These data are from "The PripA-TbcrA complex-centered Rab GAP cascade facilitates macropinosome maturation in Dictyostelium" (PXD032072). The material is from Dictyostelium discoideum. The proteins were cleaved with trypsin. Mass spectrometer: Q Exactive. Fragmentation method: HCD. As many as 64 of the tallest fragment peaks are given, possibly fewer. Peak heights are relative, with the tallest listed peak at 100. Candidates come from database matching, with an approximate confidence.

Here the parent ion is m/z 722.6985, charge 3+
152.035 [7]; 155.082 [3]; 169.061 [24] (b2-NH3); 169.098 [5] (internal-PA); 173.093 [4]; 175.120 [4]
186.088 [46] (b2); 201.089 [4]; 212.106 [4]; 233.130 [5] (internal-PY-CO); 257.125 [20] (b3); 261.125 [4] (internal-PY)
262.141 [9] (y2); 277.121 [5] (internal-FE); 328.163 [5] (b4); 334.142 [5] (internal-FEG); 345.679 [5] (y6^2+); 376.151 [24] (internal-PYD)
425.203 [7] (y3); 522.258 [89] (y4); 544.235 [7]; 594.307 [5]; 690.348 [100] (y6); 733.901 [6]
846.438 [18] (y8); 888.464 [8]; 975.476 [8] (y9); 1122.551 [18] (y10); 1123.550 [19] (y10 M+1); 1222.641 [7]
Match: GQAALDNM[+15.9949]KVFEGVPAPYDK 0.99
Elemental formula: C96H148N24O31S | Explained intensity: 88% | Protein's organism: Dictyostelium discoideum | Residues the ladder does not order: G1-Q2, L5-V10, G13-V14, P15-A16, D19-K20